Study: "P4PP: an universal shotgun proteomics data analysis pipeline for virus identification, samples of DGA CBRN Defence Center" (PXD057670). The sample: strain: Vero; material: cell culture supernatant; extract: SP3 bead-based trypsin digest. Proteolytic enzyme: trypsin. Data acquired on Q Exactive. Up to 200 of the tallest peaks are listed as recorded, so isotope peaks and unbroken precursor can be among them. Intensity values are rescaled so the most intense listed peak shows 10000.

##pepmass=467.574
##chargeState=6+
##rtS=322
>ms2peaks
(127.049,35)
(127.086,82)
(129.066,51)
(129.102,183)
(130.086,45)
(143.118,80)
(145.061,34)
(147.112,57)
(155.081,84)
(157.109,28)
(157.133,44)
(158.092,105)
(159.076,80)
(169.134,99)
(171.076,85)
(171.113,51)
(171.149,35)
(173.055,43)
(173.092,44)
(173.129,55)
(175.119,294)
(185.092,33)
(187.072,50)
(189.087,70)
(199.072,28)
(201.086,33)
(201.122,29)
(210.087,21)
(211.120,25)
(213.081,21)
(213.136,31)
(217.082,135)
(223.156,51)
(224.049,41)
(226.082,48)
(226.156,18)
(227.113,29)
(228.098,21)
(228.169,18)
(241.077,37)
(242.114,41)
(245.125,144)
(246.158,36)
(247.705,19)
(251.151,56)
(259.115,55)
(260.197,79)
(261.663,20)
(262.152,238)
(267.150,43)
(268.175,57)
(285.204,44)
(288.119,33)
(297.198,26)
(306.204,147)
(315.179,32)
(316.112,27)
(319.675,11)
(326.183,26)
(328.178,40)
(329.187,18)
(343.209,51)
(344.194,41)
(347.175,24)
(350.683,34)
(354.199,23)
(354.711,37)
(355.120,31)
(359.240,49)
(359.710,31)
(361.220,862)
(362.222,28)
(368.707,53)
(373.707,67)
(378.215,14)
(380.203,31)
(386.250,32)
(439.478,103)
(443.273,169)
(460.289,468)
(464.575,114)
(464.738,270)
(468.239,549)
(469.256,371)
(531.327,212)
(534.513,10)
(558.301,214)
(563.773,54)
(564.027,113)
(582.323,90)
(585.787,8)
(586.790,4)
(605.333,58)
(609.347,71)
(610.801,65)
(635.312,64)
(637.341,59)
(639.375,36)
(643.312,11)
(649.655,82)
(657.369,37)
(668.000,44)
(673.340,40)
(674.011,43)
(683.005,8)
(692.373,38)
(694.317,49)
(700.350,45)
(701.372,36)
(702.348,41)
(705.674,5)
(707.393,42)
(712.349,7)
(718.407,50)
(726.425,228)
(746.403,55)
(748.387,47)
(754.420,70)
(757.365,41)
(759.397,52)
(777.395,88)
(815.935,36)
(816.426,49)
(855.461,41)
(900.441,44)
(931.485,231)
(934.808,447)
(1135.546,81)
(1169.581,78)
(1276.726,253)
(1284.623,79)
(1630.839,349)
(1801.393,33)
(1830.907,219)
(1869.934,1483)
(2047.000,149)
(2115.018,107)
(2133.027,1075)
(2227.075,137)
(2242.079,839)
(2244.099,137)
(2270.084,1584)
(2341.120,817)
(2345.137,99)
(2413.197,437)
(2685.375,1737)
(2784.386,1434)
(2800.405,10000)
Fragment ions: y1 +R (175.12); y2 +S (262.15); y3 +V (361.22); y4 +V (460.29); y5 +A (531.33); y11 2+ (582.32); y12 +L (1276.73); y13 2+ +H (707.39); y15 +NC (1630.84); y17 +AE (1830.91); y19 +TD (2047.00); y19 3+ (683.01); y25 (2685.38); b2 +DG (173.06); b5 +TRK (558.30); b6 2+ +P (328.18); b7 +V (754.42); b8 +T (855.46); b11 2+ +DAE (585.79); b12 +N (1284.62); b13 2+ +C (694.32); b20 (2133.03); b21 +H (2270.08); b21 2+ (1135.55); b21 3+ (757.37); b22 +A (2341.12); y1-H2O (157.11); y1-NH3 (158.09); y2-NH3 (245.13); y3-H2O (343.21); y3-NH3 (344.19); y6-NH3 2+ (326.18); b6-H2O (637.34); b7-H2O 2+ (368.71); b20-H2O (2115.02); a2 (145.06); a7 (726.43); precursor-H2O 6+ (464.58); precursor-NH3 6+ (464.74); precursor (2800.41); internal-TDA (288.12); internal-GTR (315.18); internal-DAE (316.11); internal-NCH (355.12); internal-TRK (386.25); internal-GTRK (443.27); y3 iso1 (362.22)
First choice: DGTRKPVTDAENCHLARGPNHAVVSR (90%)
Modified residues: none | Bonds covered: 18 of 25 | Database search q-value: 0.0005 | From protein: Serotransferrin (TF, Q29443) | Location: 591-616 | Order taken from the database: T3-K5, A10-E11, A16-N20